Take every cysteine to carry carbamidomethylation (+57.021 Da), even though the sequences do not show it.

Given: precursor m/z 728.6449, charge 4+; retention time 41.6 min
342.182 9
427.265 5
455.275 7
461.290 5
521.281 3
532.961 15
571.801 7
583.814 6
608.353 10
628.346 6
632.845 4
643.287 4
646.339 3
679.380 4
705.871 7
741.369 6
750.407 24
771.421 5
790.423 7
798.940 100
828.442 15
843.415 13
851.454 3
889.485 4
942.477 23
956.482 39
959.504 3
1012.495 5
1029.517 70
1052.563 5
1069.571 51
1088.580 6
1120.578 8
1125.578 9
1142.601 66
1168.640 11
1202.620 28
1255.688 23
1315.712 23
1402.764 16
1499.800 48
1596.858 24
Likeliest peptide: FVLITVHDYNLPPFILSNGYFTGKR (confidence 0.99)
Elemental formula: C140H207N33O35; Precursor error: +2.5 ppm; Explained intensity: 75%; Bonds covered: 14 of 24
What each peak is: 461.290 (y4); 608.353 (y5); 771.421 (y6); 828.442 (y7); 942.477 (y8); 1029.517 (y9); 1142.601 (y10); 571.801 (y10^2+); 1255.688 (y11); 628.346 (y11^2+); 1402.764 (y12); 1499.800 (y13); 750.407 (y13^2+); 1596.858 (y14); 798.940 (y14^2+); 532.961 (y14^3+); 851.454 (y22^3+); 1088.580 (b9); 1202.620 (b10); 1315.712 (b11); 1012.495 (y9-17); 1125.578 (y10-17); 790.423 (y14-17^2+); 342.182 (int PPF)

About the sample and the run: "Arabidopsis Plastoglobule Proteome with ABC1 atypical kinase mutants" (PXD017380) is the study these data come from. Taxon: Arabidopsis thaliana. Recorded for this sample: strain: Col-0; time: 2.5 weeks growth; medium: soil, 16 hour photoperiod. Enzyme used for proteolysis: trypsin. Data acquired on Q Exactive.